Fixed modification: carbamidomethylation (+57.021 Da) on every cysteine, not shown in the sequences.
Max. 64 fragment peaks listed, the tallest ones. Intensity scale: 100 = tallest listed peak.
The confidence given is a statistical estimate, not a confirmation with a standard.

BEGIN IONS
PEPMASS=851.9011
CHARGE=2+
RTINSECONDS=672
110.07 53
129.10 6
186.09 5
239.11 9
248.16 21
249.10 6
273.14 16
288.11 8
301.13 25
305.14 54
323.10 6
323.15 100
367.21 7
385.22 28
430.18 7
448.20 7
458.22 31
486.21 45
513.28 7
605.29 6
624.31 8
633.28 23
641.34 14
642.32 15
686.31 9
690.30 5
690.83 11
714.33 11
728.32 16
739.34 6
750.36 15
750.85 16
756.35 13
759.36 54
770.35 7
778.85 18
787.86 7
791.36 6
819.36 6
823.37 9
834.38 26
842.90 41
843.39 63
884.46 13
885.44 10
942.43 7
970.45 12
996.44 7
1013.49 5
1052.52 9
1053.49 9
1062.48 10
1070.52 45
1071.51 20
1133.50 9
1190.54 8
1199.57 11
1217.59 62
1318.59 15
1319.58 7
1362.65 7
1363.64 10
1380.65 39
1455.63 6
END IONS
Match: GQHYFGQ[Deamidated]KDQQHTK (confidence 0.95)
Molecular formula: C74H107N23O24
Calculated mass: 1701.7859 Da
Share of listed intensity explained: 85%
Cleavages seen: 13 of 13
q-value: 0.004
Protein match: Semenogelin-2 (SEMG2, Q02383)
Protein positions: 45-58
Neutral mass: 1701.788 Da
Order taken from the database: none
Peak assignments: 323.15 b3, 843.39 prec-NH3 2+, 1217.59 y10, 759.36 y12 2+, 305.14 b3-H2O, 110.07 imm(H), 1070.52 y9, 486.21 b4, 842.90 prec-H2O 2+, 1380.65 y11, 458.22 a4, 385.22 y3, 301.13 internal-HY, 633.28 b5, 248.16 y2, 778.85 b13 2+, 750.85 y12-NH3 2+, 728.32 b12 2+, 273.14 internal-HY-CO, 1318.59 b11, 750.36 y12-H2O 2+, 641.34 y5, 884.46 y7, 756.35 y6, 690.83 y11 2+, 1199.57 y10-H2O, 1062.48 b9, 1363.64 y11-NH3, 239.11 internal-HT, 1053.49 y9-NH3, 1052.52 y9-H2O, 823.37 y13 2+, 1190.54 b10, 624.31 y5-NH3, 513.28 y4, 770.35 b13-NH3 2+, 448.20 internal-HYF, 1362.65 y11-H2O, 367.21 y3-H2O, 739.34 y6-NH3, 819.36 b7, 129.10 y1-H2O, 1455.63 b12, 690.30 b6, 186.09 b2, 1013.49 y8

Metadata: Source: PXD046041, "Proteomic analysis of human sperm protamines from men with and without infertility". Sample origin: Homo sapiens. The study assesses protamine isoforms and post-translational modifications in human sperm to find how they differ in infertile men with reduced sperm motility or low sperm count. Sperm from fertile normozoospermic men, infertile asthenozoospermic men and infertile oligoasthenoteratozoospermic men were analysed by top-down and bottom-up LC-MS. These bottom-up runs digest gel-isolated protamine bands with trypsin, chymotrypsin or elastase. Digested with trypsin. Instrument: Orbitrap Fusion Lumos.